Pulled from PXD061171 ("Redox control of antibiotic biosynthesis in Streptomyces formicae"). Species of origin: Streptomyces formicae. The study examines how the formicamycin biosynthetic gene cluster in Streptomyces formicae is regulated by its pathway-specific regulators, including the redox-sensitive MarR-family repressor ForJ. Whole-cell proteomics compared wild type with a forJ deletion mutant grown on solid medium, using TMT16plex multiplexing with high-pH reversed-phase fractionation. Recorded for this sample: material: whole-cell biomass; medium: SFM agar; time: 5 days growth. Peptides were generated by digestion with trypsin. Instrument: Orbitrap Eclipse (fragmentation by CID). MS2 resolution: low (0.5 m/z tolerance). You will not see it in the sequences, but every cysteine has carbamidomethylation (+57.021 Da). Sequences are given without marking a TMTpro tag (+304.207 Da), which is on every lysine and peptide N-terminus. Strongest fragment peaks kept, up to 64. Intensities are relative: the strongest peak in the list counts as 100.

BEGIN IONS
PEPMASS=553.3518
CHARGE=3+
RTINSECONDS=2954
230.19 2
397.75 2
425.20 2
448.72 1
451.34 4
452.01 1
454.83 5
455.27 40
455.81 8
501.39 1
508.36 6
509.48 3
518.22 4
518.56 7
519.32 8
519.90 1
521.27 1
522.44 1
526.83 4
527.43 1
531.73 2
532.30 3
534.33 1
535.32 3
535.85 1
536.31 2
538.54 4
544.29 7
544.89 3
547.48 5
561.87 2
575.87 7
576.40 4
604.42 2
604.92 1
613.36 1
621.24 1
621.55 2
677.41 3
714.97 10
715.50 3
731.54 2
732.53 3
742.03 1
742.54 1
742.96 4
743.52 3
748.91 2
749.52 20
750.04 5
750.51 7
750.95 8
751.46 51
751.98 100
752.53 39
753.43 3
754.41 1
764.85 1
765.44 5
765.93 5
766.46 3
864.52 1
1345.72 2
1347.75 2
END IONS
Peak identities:
y_1 451.34
y_2 508.36
y_3 621.55
y_4 749.52
y_5 864.52
b_2++ 397.75
b_3++ 455.27
b_4++ 519.32
b_5++ 575.87
precursor-H2O+++ 547.48
y_2 isotope 509.48
Top candidate: GKDQLGK (0.99)
Molecular formula: C55[13C]21H131N13[15N]6O20
Calculated mass: 1657.0344 Da
Error: -0.5 ppm
Bonds covered: 5 of 6
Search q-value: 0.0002
Source protein: MucB/RseB N-terminal domain-containing protein (KY5_4729, A0A291QE18)
Protein positions: 317-323
Observed mass: 1657.034 Da
Residues the ladder does not order: G1-K2